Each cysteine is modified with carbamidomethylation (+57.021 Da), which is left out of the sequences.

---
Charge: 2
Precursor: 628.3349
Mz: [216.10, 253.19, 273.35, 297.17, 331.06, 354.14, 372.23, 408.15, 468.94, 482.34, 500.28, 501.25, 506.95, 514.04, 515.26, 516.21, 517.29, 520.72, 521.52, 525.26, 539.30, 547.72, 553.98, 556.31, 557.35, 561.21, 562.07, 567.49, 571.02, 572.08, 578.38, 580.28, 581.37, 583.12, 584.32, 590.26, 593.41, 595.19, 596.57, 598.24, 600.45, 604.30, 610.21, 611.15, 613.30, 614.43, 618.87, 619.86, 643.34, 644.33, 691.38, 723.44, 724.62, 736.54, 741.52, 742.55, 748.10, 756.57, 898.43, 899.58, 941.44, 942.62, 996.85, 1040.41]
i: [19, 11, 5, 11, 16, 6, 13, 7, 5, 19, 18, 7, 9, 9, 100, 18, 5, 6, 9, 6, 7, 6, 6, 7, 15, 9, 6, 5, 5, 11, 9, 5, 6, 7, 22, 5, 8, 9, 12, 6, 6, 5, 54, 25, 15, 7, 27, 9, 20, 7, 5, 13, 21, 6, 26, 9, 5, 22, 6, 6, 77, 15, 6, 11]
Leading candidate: NTVGQLQPSSPK
Match confidence: 99%
Other candidates: n/a
PTMs: none
Mass error: -1.2 ppm
Share of listed intensity explained: 50%
Bonds covered: 7 of 11
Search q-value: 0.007
Source protein: Eukaryotic translation initiation factor 2-alpha kinase 3 (Eif2ak3, Q9Z2B5)
Protein positions: 868-879
Species: Mus musculus
Interpreted peaks: {"b2": 216.10, "b3-H2O": 297.17, "y3": 331.06, "b4-H2O": 354.14, "b4": 372.23, "b5-H2O": 482.34, "b5": 500.28, "b5 M+1": 501.25, "y5": 515.26, "y5 M+1": 516.21, "b6": 613.30, "b6 M+1": 614.43, "y6": 643.34, "y6 M+1": 644.33, "b7-H2O": 723.44, "b7": 741.52, "b7 M+1": 742.55, "y7": 756.57, "y9": 941.44, "y9 M+1": 942.62}

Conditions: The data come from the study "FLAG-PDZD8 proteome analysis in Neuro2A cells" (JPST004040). The material is from Mus musculus. Experimental condition: strain: Neuro2A; material: cells; extract: anti-FLAG immunoprecipitate, SDS-PAGE gel. Protein cleavage by trypsin. MS used: LTQ Orbitrap. Fragment m/z values are accurate only to about 0.5.